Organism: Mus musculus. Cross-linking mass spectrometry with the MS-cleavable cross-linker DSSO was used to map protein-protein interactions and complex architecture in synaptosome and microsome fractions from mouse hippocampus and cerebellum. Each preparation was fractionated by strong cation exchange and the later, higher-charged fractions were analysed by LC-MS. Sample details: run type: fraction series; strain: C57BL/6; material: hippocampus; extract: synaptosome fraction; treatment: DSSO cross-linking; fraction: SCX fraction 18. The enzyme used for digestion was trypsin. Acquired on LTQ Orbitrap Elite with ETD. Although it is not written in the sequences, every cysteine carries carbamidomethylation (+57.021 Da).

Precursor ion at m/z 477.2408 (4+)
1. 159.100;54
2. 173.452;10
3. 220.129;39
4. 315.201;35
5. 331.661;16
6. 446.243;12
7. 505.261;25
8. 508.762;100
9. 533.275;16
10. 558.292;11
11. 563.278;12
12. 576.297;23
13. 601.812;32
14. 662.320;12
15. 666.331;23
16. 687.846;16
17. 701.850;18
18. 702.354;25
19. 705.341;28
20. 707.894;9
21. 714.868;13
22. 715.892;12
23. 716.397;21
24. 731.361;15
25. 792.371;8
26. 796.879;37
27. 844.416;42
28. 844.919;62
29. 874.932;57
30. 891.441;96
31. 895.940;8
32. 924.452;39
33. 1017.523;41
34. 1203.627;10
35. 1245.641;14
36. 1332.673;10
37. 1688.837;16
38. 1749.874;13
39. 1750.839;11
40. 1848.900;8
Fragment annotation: 159.10 [z1 +R]; 315.20 [z2 +R]; 446.24 [z3 +M]; 533.28 [z4 +S]; 662.32 [z5 +E]; 331.66 [z5^2]; 508.76 [z8^2 +RPT]; 558.29 [z9^2 +V]; 601.81 [z10^2 +S]; 666.33 [z11^2 +E]; 701.85 [z12^2 +A]; 844.42 [z15^2 +SPT]; 563.28 [z15^3]; 220.13 [c2 +TT]; 505.26 [c5 +SPT]; 576.30 [c6 +A]; 705.34 [c7 +E]; 792.37 [c8 +S]; 891.44 [c9 +V]; 1245.64 [c12 +RPT]; 687.85 [c13^2 +E]; 731.36 [c14^2 +S]; 796.88 [c15^2 +M]; 874.93 [c16^2 +R]; 1017.52 [z8+H]; 1203.63 [z10+H]; 1332.67 [z11+H]; 1688.84 [z15+H]; 702.35 [z12^2 isotope]; 844.92 [z15^2 isotope]
Candidate: TTSPTAESVRPTESMRR (confident, 99%)
Chemical formula: C76H132N26O29S | Error: -1.7 ppm | Matched intensity: 86% | Bond coverage: 11 of 16 | Protein match: Hormone-sensitive lipase (Lipe, P54310) | Residues: 540-556 | Order taken from the database: S3-T5, R10-T12